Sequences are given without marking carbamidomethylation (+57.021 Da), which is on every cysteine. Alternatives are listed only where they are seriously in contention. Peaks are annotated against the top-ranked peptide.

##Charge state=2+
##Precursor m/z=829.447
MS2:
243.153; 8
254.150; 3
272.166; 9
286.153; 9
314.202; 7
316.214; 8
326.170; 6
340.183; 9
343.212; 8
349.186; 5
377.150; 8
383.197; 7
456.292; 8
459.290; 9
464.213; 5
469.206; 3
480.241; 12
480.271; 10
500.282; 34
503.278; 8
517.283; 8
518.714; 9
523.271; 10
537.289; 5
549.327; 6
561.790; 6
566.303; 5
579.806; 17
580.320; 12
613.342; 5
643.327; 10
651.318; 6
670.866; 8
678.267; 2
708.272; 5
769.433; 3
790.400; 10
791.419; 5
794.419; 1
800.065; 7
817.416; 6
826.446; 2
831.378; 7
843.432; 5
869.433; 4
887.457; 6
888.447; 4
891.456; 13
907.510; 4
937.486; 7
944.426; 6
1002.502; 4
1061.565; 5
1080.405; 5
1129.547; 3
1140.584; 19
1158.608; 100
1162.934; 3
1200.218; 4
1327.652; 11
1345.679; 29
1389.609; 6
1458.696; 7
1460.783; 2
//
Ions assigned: y2 +PR = 272.166 | y3 +A = 343.212 | y4 +H = 480.271 | y5 +Y = 643.327 | y6 +F = 790.400 | y7 +T = 891.456 | y9 +GL = 1061.565 | y10 +P = 1158.608 | y10^2 = 579.806 | b3 +SLL = 314.202 | b4 +W = 500.282 | y10-18 = 1140.584 | y11-17 = 1327.652
Sequence: SLLWPGLTFYHAPR (almost certain, 99%)
Molecular formula: C81H116N20O18
Calculated mass: 1656.8776 Da
Cleavages seen: 9 of 13
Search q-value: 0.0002
From protein: Radial spoke head protein 9 homolog (Rsph9, Q9D9V4)
Position in protein: 241-254
Taxon: Mus musculus
Precursor neutral mass: 1656.879 Da

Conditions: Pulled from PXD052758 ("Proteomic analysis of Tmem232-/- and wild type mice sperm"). In terms of species, the sample is from Mus musculus. Experimental condition: material: sperm from caudal epididymis; time: 8 weeks old; multiplexed genotypes: Tmem232 knockout and wild type. The proteins underwent trypsin digestion. The spectra were recorded on timsTOF Pro. Fragments with a clear isotope pattern were recalculated as singly charged ions.